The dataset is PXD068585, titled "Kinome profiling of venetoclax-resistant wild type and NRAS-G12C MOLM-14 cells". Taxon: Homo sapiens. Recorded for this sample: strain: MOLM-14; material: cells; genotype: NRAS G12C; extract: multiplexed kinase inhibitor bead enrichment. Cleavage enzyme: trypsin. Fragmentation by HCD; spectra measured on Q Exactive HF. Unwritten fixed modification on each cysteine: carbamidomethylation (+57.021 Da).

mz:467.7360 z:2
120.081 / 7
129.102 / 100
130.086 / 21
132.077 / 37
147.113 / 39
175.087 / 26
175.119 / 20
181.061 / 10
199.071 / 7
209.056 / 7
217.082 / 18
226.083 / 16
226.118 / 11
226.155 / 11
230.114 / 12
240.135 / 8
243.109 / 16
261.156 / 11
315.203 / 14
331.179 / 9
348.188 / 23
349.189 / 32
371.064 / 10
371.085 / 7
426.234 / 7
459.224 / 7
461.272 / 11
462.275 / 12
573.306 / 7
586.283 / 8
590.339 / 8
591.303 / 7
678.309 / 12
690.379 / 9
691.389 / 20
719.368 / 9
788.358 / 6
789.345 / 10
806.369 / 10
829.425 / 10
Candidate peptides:
  KQEAEW(+15.99)K (90%)
Mods: oxidation on W6
Intensity explained: 42%
Source protein: Clathrin light chain A (CLTA, P09496)
Position in protein: 130-136
Order not fixed by the main ion series: E3-E5
Identified fragments:
129.102 → y(1)-H2O
130.086 → y(1)-NH3
147.113 → y(1)
240.135 → b(2)-NH3
331.179 → y(2)-H2O
349.189 → y(2)
459.224 → prec-NH3(2+)
586.283 → b(5)
678.309 → y(5)
788.358 → b(6)
789.345 → y(6)-NH3
806.369 → y(6)